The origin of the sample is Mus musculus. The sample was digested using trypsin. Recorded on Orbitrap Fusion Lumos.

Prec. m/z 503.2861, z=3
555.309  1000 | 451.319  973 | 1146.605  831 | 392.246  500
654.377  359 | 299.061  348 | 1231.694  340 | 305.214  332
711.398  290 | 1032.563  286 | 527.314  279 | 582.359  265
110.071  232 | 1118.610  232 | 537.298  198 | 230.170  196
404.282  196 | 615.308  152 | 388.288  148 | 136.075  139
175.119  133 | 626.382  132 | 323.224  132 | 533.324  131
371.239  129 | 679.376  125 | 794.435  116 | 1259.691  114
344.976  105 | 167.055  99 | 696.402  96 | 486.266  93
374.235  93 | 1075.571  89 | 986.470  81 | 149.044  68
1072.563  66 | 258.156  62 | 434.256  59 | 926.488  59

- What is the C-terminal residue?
  K = lysine.

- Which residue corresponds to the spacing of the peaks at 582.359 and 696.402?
  Observed difference: 114.043. Matching residue: asparagine (N). Residue mass: 114.043.

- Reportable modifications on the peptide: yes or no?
  Affirmative: a TMTpro tag on the N-terminus and a TMTpro tag on K8.

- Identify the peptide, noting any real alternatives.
  [TMTpro]-SYVGTNMK[TMTpro], high, 99%

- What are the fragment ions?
  immonium Y at 136.075; whole tag at 305.214; b1 at 392.246; y1 at 451.319; a2 at 527.314; b2-H2O at 537.298; b2 at 555.309; y2 at 582.359; a3 at 626.382; b3 at 654.377; y3-NH3 at 679.376; y3 at 696.402; b4 at 711.398; b5-H2O at 794.435; b6 at 926.488